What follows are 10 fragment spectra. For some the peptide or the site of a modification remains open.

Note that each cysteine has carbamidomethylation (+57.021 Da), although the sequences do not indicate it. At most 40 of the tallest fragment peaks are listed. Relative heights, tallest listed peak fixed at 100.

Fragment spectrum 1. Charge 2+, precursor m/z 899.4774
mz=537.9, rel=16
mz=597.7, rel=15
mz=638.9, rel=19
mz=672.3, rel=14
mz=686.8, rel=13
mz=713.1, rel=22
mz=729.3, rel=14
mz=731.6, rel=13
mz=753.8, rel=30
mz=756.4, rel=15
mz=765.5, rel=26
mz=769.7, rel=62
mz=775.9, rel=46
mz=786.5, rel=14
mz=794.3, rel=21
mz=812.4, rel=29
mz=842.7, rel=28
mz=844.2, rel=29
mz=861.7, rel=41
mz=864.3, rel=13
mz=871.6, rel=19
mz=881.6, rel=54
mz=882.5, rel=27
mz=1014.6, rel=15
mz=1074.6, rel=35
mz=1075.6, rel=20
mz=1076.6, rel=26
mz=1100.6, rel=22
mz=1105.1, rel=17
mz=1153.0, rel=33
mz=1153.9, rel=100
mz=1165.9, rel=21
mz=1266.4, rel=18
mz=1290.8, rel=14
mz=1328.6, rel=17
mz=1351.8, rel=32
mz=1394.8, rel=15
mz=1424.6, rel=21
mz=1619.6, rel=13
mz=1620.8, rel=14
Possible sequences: no peptide assigned

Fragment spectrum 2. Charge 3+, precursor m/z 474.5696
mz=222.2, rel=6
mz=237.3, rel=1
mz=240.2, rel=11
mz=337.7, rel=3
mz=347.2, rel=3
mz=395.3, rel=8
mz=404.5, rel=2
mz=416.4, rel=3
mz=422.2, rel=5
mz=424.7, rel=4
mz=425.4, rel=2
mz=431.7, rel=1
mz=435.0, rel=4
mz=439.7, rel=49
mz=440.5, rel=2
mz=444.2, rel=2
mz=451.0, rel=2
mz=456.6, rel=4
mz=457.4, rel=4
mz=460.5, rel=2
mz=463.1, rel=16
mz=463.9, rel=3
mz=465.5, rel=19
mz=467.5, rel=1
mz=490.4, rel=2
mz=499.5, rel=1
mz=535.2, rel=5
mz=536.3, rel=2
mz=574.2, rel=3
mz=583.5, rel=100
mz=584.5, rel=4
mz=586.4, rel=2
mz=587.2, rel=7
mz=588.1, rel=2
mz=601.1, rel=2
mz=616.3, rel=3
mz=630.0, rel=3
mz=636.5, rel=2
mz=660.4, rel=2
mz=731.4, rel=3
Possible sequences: unknown

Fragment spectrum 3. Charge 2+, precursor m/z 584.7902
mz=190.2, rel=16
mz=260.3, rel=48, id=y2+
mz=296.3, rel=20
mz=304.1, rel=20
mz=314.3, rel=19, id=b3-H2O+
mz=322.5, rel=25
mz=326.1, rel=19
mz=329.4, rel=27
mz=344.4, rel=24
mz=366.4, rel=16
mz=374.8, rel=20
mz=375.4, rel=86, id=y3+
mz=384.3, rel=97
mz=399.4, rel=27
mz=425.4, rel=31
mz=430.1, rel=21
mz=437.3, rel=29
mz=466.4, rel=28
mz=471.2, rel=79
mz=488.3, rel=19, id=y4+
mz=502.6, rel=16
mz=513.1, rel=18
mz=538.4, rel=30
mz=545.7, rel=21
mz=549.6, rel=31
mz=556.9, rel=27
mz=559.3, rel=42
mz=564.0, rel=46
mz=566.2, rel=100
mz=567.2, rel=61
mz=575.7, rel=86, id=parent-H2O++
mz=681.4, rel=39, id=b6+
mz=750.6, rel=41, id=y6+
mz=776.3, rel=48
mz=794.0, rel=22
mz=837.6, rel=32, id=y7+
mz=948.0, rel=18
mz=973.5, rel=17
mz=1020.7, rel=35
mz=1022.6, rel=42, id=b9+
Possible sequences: {"DSESYVLDLK": 0.90}
Theoretical neutral mass: 1167.5659 Da; Mass error: -0.1 ppm; From protein: GYF domain-containing protein (OsJ_04600, A3A130)

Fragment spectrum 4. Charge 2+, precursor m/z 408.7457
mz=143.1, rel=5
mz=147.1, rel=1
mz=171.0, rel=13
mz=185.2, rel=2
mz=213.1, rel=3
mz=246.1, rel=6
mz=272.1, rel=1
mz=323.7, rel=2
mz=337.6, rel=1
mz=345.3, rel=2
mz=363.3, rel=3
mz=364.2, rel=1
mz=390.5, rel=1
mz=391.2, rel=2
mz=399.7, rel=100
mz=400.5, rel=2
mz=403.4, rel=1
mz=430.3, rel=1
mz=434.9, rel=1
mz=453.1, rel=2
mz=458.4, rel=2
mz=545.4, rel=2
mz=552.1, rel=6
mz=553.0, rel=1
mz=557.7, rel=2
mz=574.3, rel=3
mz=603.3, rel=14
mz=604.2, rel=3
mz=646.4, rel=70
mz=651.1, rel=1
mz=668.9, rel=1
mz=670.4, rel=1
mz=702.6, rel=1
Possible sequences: unknown

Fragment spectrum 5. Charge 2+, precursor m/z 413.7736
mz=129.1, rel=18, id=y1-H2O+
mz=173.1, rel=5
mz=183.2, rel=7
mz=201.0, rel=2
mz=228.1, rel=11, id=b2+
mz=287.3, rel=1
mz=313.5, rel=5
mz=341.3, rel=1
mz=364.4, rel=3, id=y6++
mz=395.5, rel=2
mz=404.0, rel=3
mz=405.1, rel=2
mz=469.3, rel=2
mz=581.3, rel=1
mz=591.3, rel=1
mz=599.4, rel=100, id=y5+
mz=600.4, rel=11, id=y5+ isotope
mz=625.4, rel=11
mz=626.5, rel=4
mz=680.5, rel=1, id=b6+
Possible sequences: {"VKPIIEK": 0.70}

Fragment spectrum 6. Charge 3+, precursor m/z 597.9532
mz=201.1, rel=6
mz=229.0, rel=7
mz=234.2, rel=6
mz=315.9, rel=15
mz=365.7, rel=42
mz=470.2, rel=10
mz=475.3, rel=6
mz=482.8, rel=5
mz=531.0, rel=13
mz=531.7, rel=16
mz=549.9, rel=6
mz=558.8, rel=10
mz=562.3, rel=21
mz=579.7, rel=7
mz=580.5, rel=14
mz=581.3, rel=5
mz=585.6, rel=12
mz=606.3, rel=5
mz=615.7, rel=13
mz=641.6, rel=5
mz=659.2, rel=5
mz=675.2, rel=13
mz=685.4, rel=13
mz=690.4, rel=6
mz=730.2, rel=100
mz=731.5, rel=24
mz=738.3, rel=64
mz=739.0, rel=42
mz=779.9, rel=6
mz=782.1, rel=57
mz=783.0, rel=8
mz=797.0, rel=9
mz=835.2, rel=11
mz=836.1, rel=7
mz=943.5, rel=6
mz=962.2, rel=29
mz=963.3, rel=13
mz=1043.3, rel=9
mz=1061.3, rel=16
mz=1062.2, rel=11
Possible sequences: not identified

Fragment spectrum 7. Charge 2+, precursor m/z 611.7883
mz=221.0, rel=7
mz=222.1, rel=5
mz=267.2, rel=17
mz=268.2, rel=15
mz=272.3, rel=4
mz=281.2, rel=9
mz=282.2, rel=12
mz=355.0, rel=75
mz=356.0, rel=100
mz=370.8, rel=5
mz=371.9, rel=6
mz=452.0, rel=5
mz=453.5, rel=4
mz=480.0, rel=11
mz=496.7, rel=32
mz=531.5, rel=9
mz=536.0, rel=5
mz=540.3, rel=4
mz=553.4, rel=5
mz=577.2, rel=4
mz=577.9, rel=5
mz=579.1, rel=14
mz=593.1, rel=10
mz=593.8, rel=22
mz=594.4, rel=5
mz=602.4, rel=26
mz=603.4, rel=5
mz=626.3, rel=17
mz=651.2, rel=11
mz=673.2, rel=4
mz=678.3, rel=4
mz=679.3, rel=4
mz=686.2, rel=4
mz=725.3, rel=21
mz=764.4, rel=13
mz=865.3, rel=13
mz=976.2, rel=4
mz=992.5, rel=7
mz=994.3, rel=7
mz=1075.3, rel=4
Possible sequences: unknown

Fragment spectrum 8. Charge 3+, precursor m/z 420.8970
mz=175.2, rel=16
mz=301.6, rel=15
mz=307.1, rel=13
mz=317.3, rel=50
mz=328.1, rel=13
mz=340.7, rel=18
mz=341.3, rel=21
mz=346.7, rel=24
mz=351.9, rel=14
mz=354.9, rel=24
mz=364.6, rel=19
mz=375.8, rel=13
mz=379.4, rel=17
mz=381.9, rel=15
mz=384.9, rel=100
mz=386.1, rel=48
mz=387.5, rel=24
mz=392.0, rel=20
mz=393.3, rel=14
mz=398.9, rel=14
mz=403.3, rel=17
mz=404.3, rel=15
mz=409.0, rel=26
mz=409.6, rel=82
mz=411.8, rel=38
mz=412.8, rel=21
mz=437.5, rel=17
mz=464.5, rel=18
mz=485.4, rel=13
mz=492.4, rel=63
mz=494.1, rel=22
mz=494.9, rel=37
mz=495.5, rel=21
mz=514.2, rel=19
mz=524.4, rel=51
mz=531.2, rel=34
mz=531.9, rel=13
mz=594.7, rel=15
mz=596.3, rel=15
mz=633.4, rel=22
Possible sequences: no reliable match

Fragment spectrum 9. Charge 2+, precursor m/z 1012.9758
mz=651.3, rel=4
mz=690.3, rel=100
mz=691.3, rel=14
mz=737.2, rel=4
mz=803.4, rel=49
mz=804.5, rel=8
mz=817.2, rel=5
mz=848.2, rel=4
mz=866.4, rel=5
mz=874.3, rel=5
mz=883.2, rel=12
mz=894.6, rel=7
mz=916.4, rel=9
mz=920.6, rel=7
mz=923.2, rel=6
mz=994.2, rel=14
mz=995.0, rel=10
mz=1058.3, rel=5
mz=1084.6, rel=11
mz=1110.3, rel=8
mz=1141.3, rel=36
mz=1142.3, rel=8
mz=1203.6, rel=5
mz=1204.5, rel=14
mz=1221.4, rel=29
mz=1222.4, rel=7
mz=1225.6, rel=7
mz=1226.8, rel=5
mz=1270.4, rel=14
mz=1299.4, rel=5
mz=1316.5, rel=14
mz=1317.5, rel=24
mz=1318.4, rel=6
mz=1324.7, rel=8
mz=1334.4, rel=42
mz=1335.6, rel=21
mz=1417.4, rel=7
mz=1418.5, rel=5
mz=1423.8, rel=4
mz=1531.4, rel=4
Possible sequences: no confident match

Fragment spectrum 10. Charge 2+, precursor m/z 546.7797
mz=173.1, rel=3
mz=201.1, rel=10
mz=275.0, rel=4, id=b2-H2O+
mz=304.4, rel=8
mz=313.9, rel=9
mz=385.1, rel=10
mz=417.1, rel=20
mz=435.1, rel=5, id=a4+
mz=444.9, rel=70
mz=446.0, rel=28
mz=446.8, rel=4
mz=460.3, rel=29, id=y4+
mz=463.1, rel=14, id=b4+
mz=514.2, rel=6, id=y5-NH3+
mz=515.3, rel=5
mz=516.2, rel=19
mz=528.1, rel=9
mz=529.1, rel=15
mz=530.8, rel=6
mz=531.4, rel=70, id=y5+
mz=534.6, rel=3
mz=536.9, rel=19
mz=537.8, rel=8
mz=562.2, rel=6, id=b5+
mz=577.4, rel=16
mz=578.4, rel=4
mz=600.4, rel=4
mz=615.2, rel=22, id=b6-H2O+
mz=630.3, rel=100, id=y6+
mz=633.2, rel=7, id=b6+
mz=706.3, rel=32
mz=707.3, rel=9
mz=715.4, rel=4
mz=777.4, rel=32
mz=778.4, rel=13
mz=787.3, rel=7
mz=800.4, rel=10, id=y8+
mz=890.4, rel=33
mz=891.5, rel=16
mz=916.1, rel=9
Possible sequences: {"EYGIVAPDTK": 0.90}
Theoretical neutral mass: 1091.5499 Da; Mass error: -4.6 ppm

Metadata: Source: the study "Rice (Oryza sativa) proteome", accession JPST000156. The sample originates from Oryza sativa. Shotgun proteogenomics of undifferentiated cultured rice cells to build a proteome database that maps peptides to the rice genome and finds novel gene features. Tryptic digests were analysed unfractionated or after strong cation exchange or isoelectric focusing fractionation. Tryptic digests of cultured rice cell proteins, optionally fractionated by SCX or IEF; nanoLC-MS/MS on an LTQ Orbitrap hybrid ion trap-orbitrap. Peptides were generated by digestion with trypsin. Analysis was carried out on LTQ Orbitrap. Fragment m/z values are accurate only to about 0.5.